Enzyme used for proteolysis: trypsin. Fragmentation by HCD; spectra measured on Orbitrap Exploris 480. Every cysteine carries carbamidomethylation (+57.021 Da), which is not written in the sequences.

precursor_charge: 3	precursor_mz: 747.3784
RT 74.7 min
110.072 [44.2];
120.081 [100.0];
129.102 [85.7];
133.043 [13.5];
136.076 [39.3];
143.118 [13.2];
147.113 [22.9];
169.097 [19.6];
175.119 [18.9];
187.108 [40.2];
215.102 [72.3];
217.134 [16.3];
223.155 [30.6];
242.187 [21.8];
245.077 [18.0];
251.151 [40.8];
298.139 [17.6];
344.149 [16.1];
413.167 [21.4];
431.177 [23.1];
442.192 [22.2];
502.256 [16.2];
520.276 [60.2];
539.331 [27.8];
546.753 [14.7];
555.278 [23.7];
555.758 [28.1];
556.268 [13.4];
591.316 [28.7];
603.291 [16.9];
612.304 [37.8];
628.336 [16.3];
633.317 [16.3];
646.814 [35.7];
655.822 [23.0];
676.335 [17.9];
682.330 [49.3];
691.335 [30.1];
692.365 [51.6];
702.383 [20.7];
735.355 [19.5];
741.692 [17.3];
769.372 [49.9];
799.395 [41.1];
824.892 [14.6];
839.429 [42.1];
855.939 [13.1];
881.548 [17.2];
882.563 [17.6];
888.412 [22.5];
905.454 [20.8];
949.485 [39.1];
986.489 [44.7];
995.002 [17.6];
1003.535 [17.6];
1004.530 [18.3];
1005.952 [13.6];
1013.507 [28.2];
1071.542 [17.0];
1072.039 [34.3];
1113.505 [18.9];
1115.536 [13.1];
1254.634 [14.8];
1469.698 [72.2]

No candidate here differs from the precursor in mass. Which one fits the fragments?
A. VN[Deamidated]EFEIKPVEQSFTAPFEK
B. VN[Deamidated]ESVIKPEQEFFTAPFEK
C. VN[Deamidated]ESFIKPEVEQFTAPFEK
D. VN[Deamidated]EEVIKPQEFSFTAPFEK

Option B, VN[Deamidated]ESVIKPEQEFFTAPFEK. Matches (b and y ions) = 8 for A, 16 for B, 10 for C and 8 for D.

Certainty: 98%
Explained peaks: 120.081 (imm(F)), 129.102 (y1-H2O+), 147.113 (y1+), 169.097 (internal AP), 187.108 (a2+), 215.102 (b2+), 242.187 (internal IK), 245.077 (internal N[Deamidated]E), 344.149 (b3+), 413.167 (b4-H2O+), 431.177 (b4+), 520.276 (y4+), 591.316 (y5+), 692.365 (y6+), 735.355 (y12++), 741.692 (prec-NH3+++), 799.395 (y13++), 839.429 (y7+), 855.939 (y14++), 986.489 (y8+), 1013.507 (y17++), 1115.536 (y9+), 1254.634 (b11+), 1469.698 (y12+)